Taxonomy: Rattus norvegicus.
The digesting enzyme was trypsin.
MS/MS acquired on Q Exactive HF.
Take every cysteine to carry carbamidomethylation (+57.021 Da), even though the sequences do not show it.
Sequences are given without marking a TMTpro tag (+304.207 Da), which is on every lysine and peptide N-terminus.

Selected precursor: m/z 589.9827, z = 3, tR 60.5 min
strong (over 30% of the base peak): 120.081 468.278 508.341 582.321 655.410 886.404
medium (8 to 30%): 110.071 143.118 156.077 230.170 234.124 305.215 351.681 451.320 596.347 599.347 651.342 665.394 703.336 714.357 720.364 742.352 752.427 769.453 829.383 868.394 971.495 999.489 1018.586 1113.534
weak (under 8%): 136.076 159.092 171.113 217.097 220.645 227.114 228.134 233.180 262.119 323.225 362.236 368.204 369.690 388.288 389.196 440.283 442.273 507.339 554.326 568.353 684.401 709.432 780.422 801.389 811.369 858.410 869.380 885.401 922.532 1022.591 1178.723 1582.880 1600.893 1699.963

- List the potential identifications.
  YNCSGLNFGK
Match probability: 99%
Not ruled out: nothing close

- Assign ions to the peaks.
  imm. F at 120.081, imm. Y at 136.076, int(GL-CO) at 143.118, int(GL) at 171.113, int(LN) at 228.134, int(NF-CO) at 234.124, int(NF) at 262.119, whole tag at 305.215, a1 at 440.283, y1 at 451.320, b1 at 468.278, y2 at 508.341, a2 at 554.326, b2 at 582.321, y3 at 655.410, a3 at 714.357, b3 at 742.352, y4-NH3 at 752.427, y4 at 769.453, a4 at 801.389, b4-H2O at 811.369, b4 at 829.383, a5 at 858.410, b5-H2O at 868.394, b5-NH3 at 869.380, b5 at 886.404, y6-NH3 at 922.532, a6 at 971.495, b6 at 999.489, b7 at 1113.534

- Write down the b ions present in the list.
  b1, b2, b3, b4, b5, b6 and b7.

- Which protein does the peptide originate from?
  Thioredoxin-related transmembrane protein 2 (Tmx2, Q5XIK2), residues 184 to 193.

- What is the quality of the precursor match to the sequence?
  Calculated m/z 589.9830 implies an error of -0.5 ppm.